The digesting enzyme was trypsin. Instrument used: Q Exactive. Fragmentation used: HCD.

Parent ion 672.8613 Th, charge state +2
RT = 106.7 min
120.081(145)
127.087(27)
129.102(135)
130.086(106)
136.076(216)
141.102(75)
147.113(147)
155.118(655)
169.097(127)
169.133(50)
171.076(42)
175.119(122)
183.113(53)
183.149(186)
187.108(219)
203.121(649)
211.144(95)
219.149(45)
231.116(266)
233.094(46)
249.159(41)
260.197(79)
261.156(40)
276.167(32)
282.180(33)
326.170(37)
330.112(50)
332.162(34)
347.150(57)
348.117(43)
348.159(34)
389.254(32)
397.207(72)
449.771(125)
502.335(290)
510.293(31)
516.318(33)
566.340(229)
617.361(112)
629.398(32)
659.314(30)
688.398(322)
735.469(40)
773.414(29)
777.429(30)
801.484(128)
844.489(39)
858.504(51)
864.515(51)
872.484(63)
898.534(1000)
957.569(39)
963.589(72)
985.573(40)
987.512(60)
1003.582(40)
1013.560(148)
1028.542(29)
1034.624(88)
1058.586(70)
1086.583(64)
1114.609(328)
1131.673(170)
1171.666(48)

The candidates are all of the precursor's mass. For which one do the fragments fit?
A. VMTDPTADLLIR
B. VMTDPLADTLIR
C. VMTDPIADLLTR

C fits best. Matching b and y ions: 9 for A, 11 for B and 13 for C.

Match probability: 99%
Interpreted peaks:
175.119 y1 +R
276.167 y2 +T
389.254 y3 +L
502.335 y4 +L
617.361 y5 +D
688.398 y6 +A
801.484 y7 +I
898.534 y8 +P
449.771 y8(2+)
1013.560 y9 +D
1114.609 y10 +T
231.116 b2 +VM
332.162 b3 +T
203.121 a2
183.149 int(PI-CO)
211.144 int(PI)
233.094 int(MT)
282.180 int(PIA)
326.170 int(DPI)
397.207 int(DPIA)
510.293 int(PIADL)